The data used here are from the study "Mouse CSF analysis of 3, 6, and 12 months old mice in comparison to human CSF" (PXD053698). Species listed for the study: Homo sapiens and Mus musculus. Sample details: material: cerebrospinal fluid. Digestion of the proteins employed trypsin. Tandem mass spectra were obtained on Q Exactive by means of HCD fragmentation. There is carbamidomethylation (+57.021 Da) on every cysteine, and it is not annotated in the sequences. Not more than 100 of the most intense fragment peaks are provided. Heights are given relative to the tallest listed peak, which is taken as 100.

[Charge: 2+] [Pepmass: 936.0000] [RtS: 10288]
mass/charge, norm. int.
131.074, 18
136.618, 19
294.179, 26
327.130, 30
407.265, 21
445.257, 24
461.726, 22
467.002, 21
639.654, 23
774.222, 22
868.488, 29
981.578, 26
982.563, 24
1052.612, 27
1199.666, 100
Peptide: LDQDTVFALANYILFK (prob. 90%)
Precursor mass error: -1.2 ppm; Explained intensity: 53%; Measured neutral mass: 1869.985 Da; Residues the ladder does not order: L1-V6, A10-I13, F15-K16
Labelled peaks: y(10) = 1199.666 | y(7) = 868.488 | y(9) = 1052.612 | y(2) = 294.179 | y(8) = 981.578 | y(3) = 407.265